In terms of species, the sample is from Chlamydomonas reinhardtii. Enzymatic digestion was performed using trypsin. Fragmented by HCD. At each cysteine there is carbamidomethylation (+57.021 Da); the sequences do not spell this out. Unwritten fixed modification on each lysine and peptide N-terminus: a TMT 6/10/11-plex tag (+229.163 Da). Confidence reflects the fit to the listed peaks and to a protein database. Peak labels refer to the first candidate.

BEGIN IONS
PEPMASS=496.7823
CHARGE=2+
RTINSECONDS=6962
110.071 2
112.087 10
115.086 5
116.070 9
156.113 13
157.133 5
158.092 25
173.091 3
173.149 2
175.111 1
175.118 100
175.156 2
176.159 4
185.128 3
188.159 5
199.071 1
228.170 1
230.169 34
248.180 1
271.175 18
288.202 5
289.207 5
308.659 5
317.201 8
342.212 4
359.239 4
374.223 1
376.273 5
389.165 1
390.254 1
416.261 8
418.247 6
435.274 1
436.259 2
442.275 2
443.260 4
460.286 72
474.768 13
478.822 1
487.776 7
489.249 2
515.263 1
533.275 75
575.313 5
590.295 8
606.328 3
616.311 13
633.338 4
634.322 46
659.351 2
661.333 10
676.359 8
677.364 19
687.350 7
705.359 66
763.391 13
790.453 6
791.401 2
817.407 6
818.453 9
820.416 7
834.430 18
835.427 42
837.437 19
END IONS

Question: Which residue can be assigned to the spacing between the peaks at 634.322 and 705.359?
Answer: The step is 71.037; alanine (A) has residue mass 71.037 and matches it.

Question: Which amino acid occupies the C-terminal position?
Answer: R = arginine.

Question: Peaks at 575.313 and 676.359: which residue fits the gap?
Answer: A gap of 101.046 fits threonine (T), residue mass 101.048.

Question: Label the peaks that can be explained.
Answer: imm(R-17) = 112.09, int. AI-28 = 157.13, y1-17 = 158.09, y1 = 175.12, int. AI = 185.13, cleaved tag = 230.17, y2-17 = 271.18, y2 = 288.20, a1 = 289.21, b1 = 317.20, y3-17 = 342.21, y3 = 359.24, int. TESA = 389.17, a2 = 390.25, b2 = 418.25, prec-18^2+ = 487.78, y5 = 575.31, a4 = 606.33, b4-18 = 616.31, b4 = 634.32, y6 = 676.36, a5 = 677.36, b5-18 = 687.35, b5 = 705.36

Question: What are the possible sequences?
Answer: STESAIR, high

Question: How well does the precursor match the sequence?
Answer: The computed m/z is 496.7823; the error is therefore -0.1 ppm.

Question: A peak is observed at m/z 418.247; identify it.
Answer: Peak m/z 418.247 -> b2: the first 2 residues (ST), charge 1+.